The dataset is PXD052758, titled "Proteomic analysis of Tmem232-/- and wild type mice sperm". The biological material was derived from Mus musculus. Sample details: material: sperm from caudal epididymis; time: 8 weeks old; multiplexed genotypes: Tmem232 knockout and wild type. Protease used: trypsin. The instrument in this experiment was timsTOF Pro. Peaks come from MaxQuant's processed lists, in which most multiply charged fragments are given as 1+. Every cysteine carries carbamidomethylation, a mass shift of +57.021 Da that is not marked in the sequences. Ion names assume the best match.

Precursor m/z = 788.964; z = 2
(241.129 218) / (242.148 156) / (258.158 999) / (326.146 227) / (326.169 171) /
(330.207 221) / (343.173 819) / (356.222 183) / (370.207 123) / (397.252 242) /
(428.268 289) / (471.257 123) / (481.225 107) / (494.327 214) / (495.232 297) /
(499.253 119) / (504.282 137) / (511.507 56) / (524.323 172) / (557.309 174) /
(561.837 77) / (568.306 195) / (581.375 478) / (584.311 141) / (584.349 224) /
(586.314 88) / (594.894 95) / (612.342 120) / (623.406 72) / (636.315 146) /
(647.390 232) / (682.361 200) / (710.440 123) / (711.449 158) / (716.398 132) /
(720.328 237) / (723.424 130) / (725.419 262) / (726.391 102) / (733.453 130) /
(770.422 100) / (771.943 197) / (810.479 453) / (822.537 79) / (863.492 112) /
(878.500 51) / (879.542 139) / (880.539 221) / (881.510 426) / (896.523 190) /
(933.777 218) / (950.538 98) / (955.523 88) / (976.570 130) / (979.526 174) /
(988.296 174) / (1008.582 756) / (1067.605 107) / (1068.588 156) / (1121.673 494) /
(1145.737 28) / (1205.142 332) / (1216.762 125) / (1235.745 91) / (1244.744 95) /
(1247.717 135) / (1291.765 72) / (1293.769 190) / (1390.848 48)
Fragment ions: 397.252 y3+, 581.375 y5+, 879.542 y8+, 1008.582 y9+, 1121.673 y10+, 1291.765 y12+, 1390.848 y13+, 343.173 b3+, 1067.605 b10+, 1293.769 b12+, 1216.762 y11-H2O+, 979.526 b9-NH3+, 258.158 a2+, 370.207 int(GLQA)
Assignment: WVGILEGLQAILHK [99%]
Formula: C75H121N19O18
Theoretical neutral mass: 1575.9137 Da
Matched intensity: 34%
From protein: Serine/threonine-protein kinase MRCK beta (Cdc42bpb, Q7TT50)
Protein positions: 1206-1219
Measured neutral mass: 1575.913 Da
Order not fixed by the main ion series: G7-Q9, H13-K14